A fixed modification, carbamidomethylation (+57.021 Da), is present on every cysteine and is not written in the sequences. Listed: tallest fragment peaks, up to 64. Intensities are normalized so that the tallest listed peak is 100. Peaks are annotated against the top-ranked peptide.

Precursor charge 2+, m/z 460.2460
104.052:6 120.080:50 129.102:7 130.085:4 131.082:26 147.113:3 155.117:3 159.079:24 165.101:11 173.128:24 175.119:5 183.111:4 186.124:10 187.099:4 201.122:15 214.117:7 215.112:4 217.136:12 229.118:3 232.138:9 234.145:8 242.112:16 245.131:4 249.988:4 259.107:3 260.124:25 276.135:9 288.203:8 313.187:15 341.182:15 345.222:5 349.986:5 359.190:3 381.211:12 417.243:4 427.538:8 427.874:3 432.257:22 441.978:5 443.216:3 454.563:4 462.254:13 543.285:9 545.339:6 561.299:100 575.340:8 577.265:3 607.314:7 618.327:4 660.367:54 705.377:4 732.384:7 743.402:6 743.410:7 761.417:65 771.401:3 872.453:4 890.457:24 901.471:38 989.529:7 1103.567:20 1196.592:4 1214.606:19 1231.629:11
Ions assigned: 175.12: y1 +R, 232.14: y2 +G, 345.22: y3 +L, 432.26: y4 +S, 561.30: y5 +E, 660.37: y6 +V, 761.42: y7 +T, 381.21: y7²⁺, 159.08: b2 +SA, 260.12: b3 +T, 359.19: b4 +V, 215.11: y2-NH3, 543.29: y5-H2O, 743.40: y7-H2O, 242.11: b3-H2O, 341.18: b4-H2O, 131.08: a2, 173.13: internal-TV-CO, 183.11: internal-TV-H2O, 201.12: internal-TV, 229.12: internal-VE
Call: SATVESLGR
Probability: 99%
Mods: none
Explained intensity: 53%
Backbone bonds with an ion: 7 of 8
Species: Bacillus thuringiensis
Observed mass: 918.477 Da
Residues whose order the peaks leave open: S1-A2

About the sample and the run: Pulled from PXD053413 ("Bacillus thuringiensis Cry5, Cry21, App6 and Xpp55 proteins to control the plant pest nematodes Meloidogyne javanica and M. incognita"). The origin of the sample is Bacillus thuringiensis. enzyme=trypsin. The mass spectrometer used for acquisition was TripleTOF 6600.